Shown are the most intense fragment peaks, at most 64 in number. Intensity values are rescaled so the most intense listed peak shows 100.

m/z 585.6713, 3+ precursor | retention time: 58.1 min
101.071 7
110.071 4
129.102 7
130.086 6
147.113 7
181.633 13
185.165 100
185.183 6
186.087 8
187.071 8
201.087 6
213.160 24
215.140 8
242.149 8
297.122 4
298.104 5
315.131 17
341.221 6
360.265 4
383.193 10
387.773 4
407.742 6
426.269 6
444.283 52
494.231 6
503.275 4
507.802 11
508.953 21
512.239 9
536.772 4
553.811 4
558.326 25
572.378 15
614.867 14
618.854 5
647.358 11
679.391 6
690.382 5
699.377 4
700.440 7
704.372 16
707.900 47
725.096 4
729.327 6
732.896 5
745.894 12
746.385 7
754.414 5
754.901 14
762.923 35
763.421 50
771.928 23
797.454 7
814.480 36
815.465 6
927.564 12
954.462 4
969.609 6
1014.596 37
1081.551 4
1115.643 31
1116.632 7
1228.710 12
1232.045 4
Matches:
1. VIQGELTSLNQKPSLK (0.99)
Mods: none; Theoretical neutral mass: 1753.9938 Da; Matched intensity: 74%; Bonds covered: 12 of 15; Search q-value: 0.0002; Neutral mass: 1753.992 Da; Order not shown by the fragments: V1-I2, P13-L15
Assignments:
101.071 7 Q immonium
110.071 4 none
129.102 7 y1-H2O
130.086 6 y1-NH3
147.113 7 y1
181.633 13 none
185.165 100 a2
185.183 6 none
186.087 8 internal-QG
187.071 8 internal-GE
201.087 6 none
213.160 24 b2
215.140 8 internal-LT
242.149 8 internal-IQ
297.122 4 internal-QGE-H2O
298.104 5 none
315.131 17 internal-QGE
341.221 6 b3
360.265 4 none
383.193 10 none
387.773 4 none
407.742 6 y7²⁺
426.269 6 y4-H2O
444.283 52 y4
494.231 6 none
503.275 4 none
507.802 11 y9²⁺
508.953 21 none
512.239 9 none
536.772 4 none
553.811 4 none
558.326 25 y10²⁺
572.378 15 y5
614.867 14 y11²⁺
618.854 5 none
647.358 11 b12-H2O²⁺
679.391 6 y12²⁺
690.382 5 none
699.377 4 none
700.440 7 y6
704.372 16 none
707.900 47 y13²⁺
725.096 4 none
729.327 6 none
732.896 5 none
745.894 12 none
746.385 7 none
754.414 5 none
754.901 14 none
762.923 35 y14-H2O²⁺
763.421 50 y14-NH3²⁺
771.928 23 y14²⁺
797.454 7 y7-NH3
814.480 36 y7
815.465 6 none
927.564 12 y8
954.462 4 none
969.609 6 none
1014.596 37 y9
1081.551 4 none
1115.643 31 y10
1116.632 7 none
1228.710 12 none
1232.045 4 none

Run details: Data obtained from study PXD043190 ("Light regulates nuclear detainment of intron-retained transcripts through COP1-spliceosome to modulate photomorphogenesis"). Species: Arabidopsis thaliana. Recorded for this sample: genotype: DCS3 overexpression (HA tag); treatment: immunoprecipitation bait DCS3 (HA tag). Protein cleavage by trypsin. Instrument: Orbitrap Fusion (fragmentation by HCD).